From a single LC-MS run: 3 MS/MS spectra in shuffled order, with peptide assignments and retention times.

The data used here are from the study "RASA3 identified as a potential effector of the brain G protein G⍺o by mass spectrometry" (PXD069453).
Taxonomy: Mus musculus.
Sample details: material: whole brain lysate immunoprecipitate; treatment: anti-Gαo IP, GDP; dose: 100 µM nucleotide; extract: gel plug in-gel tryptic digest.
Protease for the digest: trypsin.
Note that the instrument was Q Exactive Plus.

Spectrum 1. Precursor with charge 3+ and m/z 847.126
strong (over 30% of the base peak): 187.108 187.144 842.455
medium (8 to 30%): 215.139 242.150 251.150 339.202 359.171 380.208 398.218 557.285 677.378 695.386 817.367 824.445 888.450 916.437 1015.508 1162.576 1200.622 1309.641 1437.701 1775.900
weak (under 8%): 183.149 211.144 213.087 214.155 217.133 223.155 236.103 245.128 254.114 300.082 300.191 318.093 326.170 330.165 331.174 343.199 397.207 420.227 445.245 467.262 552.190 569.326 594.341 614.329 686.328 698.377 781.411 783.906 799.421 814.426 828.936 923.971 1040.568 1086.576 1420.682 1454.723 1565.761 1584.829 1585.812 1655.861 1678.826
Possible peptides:
#1 HIFPVTFPFNPSSLALETIQIPA	99%
Identified fragments: int. IP-28 = 183.15, y2 = 187.11, int. TI-28 = 187.14, int. IP = 211.14, int. IQ-28 = 214.16, int. TI = 215.14, int. FP-28 = 217.13, a2 = 223.16, int. IQ = 242.15, int. FP = 245.13, b2 = 251.15, y3 = 300.19, int. QIP = 339.20, int. TIQ = 343.20, int. PFN = 359.17, b3-18 = 380.21, b3 = 398.22, int. FPVT = 445.25, int. PSSLAL = 569.33, b5 = 594.34, b6-18 = 677.38, b6 = 695.39, b14-18^2+ = 783.91, b7-18 = 824.45, b7 = 842.46, b9 = 1086.58, b10 = 1200.62, b14 = 1584.83, b15 = 1655.86
Eluted at 168.9 min

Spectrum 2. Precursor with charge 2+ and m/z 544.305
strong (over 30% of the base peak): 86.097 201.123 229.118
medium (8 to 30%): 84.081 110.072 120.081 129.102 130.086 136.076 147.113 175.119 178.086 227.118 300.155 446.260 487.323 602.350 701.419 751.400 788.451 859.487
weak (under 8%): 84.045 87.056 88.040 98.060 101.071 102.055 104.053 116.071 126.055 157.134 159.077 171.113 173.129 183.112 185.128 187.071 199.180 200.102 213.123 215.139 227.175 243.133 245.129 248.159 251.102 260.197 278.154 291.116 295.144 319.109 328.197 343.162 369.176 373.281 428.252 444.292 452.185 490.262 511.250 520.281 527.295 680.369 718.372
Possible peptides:
#1 DLASVN[+0.9840]NLLK	95%
Identified fragments: imm K-17 = 84.08, imm L/I = 86.10, imm N = 87.06, a1 = 88.04, y1-18 = 129.10, y1-17 = 130.09, y1 = 147.11, int. LA-28 = 157.13, int. AS = 159.08, int. LA = 185.13, int. LL-28 = 199.18, a2 = 201.12, int. LL = 227.18, b2 = 229.12, y2 = 260.20, b3 = 300.16, int. N[+0.9840]NL = 343.16, b4-18 = 369.18, y3 = 373.28, y4 = 487.32, y5 = 602.35, y6 = 701.42, y7 = 788.45, y8 = 859.49
Eluted at 95.2 min

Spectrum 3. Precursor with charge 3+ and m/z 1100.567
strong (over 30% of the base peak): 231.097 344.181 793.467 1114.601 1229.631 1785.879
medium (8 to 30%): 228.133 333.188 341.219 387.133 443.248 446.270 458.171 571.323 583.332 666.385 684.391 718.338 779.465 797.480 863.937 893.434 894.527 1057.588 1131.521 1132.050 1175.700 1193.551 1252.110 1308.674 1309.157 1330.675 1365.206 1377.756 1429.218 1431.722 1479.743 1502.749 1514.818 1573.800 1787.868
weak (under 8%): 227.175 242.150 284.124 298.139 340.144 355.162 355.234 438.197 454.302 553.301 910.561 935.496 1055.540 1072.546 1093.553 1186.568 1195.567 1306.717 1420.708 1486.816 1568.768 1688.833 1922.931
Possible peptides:
#1 TEIVQLLLQHMAHPDAATTN[+0.9840]GYTPLHISAR	99%
Identified fragments: int. LL = 227.18, int. VQ = 228.13, b2 = 231.10, int. QL = 242.15, int. PDA = 284.12, y3 = 333.19, int. HMA = 340.14, int. IVQ = 341.22, b3 = 344.18, int. PDAA = 355.16, int. QLL = 355.23, b4 = 443.25, y4 = 446.27, int. IVQL = 454.30, b5-18 = 553.30, y5 = 583.33, b6-18 = 666.39, b6 = 684.39, b7-18 = 779.47, y7 = 793.47, b7 = 797.48, y17^2+ = 893.43, y8 = 894.53, b8 = 910.56, y9 = 1057.59, b20^2+ = 1093.55, y10 = 1114.60, y22-18^2+ = 1186.57, y22^2+ = 1195.57, y11 = 1229.63, y23^2+ = 1252.11, b11 = 1306.72, y12 = 1330.68, y25^2+ = 1365.21, b12 = 1377.76, y26-17^2+ = 1420.71, y26^2+ = 1429.22, y13 = 1431.72, a13 = 1486.82, y14 = 1502.75, b13 = 1514.82, y15 = 1573.80, y16 = 1688.83, y17 = 1785.88, y18 = 1922.93
Eluted at 156.8 min